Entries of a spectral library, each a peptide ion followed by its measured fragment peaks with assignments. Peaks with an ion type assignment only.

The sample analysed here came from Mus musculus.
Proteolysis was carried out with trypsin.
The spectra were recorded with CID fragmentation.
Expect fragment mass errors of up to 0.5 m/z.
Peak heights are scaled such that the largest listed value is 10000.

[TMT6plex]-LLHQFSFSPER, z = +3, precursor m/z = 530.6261
361.38|10000 b4(2+) or y6(2+)
401.17|937 y3
434.90|5736 b5(2+) or y7(2+)
456.22|1138 b2
478.26|3060 b6(2+)
488.17|1614 y4
489.29|621 y4+i
499.17|2436 y8(2+)
586.26|960 b8-H2O(2+)
593.23|4307 b3
594.25|1654 b3+i
624.10|551 y10(2+)
708.22|1191 b10(2+)
722.23|4402 y6
723.29|1498 y6+i
869.26|2629 y7
870.24|1806 y7+i
Match probability: 99%

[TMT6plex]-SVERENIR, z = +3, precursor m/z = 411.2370
175.11|3640 y1
288.29|1173 y2
317.24|1388 b1
344.26|10000 y5(2+)
351.27|2771 b4(2+)
388.28|871 a2
402.21|6717 y3
405.45|9865 prec-H2O(3+)
416.19|4078 b2
472.83|8981 b6(2+)
529.40|8276 b7(2+)
531.18|4117 y4
532.16|654 y4+i
545.28|6047 b3
546.39|683 b3+i
Match probability: 99%

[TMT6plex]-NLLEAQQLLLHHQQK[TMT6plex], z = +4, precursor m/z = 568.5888
376.22|602 y1
385.34|1903 y4(2+)
453.91|2810 y5(2+)
457.26|1639 b2
458.61|945 y9(3+)
504.16|547 y2
510.36|1866 y6(2+)
513.83|2064 b7(2+)
542.53|10000 a3
552.41|311 b3-H2O
564.04|966 prec-H2O(4+)
623.47|5503 y8(2+)
632.63|867 y3 or b14(3+)
687.42|3196 y9(2+)
699.39|4363 b4
743.04|1348 b11-H2O(2+) or y10-NH3(2+)
786.99|564 y11(2+)
820.34|816 b12(2+)
1026.44|253 b7
Match probability: 99%

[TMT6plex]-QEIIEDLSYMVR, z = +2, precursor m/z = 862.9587
358.21|2111 b1
487.24|4393 b2
563.18|3179 y9(2+)
600.25|3164 b3
713.40|3099 b4
768.27|10000 y6
842.30|6606 b5
843.35|3298 b5+i
883.19|2054 y7
957.32|8593 b6
1012.37|2078 y8
1125.31|2215 y9
1140.49|2347 b8-NH3
Match probability: 95%

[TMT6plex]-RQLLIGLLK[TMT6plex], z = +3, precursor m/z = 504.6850
257.62|536 b2(2+)
314.26|1203 b3(2+)
370.84|5513 b4(2+)
376.24|9147 y1
377.12|1209 y1+i
427.37|7827 b5(2+)
455.88|7372 b6(2+)
486.29|607 a2
489.22|10000 y2
490.30|3622 y2+i
497.18|457 b2-NH3
498.65|6778 prec-H2O(3+)
512.36|7712 b7(2+)
568.90|6225 b8(2+)
602.37|2389 y3
610.20|1334 b3-NH3
627.27|409 b3
659.30|9147 y4
660.44|1259 y4+i
740.36|2176 b4
772.58|2412 y5
853.39|1184 b5
910.44|767 b6
1023.60|557 b7
Match probability: 99%

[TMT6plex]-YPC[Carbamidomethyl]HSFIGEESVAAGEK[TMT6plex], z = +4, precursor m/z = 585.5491
376.19|3777 y1
377.12|736 y1+i
505.22|2831 y2
506.24|727 y2+i
544.25|650 y3-H2O
562.15|7176 y3
563.21|2786 y3+i
564.18|10000 y14(3+)
633.43|1307 y4
704.18|958 y5
818.45|3563 b12(2+)
853.99|6220 b13(2+)
889.41|1428 b14(2+)
Match probability: 99%